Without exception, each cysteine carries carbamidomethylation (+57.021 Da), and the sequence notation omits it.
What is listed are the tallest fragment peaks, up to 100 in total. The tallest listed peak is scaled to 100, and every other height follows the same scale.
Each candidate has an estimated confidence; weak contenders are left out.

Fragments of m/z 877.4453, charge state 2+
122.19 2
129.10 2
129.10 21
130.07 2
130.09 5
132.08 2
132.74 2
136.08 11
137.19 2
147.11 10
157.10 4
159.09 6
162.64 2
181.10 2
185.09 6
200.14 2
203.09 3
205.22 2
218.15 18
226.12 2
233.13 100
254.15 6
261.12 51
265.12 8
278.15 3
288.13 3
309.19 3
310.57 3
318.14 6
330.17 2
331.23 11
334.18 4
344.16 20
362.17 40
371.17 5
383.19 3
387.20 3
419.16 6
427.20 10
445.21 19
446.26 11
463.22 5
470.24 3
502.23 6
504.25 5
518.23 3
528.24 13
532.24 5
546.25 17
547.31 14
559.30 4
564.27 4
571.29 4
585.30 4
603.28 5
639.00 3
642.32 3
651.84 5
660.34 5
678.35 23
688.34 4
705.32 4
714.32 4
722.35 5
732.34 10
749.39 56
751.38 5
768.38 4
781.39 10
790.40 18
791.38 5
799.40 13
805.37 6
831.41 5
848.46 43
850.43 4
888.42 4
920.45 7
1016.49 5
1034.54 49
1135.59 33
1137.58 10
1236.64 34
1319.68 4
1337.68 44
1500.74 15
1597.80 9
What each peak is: y1 +K = 147.11 | y2 +A = 218.15 | y3 +I = 331.23 | y4 +D = 446.26 | y5 +T = 547.31 | y6 +M = 678.35 | y7 +A = 749.39 | y8 +V = 848.46 | y9 +W = 1034.54 | y10 +T = 1135.59 | y11 +T = 1236.64 | y12 +T = 1337.68 | y13 +Y = 1500.74 | y14 +P = 1597.80 | y14(2+) = 799.40 | b2 +GV = 157.10 | b3 +P = 254.15 | y1-NH3 = 130.09 | y2-H2O = 200.14 | y6-H2O = 660.34 | y10-H2O(2+) = 559.30 | y12-H2O = 1319.68 | y14-H2O(2+) = 790.40 | b8-H2O = 888.42 | a2 = 129.10 | internal AM = 203.09 | internal PY-CO = 233.13 | internal PY = 261.12 | internal YT = 265.12 | internal TW = 288.13 | internal TDI = 330.17 | internal PYT-H2O = 344.16 | internal PYT = 362.17 | internal TWV = 387.20 | internal PYTT = 463.22 | internal PYTTT = 564.27 | Imm-Y = 136.08 | Imm-W = 159.09
Match: GVPYTTTWVAMTDIAK
Reliability: 99%
PTMs: none
Molecular formula: C80H124N18O24S
Calculated monoisotopic mass: 1752.8757 Da
Precursor mass error: +0.2 ppm
Intensity explained: 74%
Bond coverage: 14 of 15
Measured neutral mass: 1752.876 Da
Order not fixed by the main ion series: G1-V2

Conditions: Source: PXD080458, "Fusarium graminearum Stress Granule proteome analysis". The sample is from Fusarium graminearum. The study characterises heat shock-induced stress granule-like structures in the wheat pathogen Fusarium graminearum, using purification followed by RNA-seq and proteomics. Proteins in the stress granule-enriched fraction were compared with whole-cell lysate under heat shock to find putative stress granule components, such as the mRNA export factor FgYra1. The sample: extract: stress granule-enriched fraction. Proteolysis: trypsin. Data were collected on Q Exactive.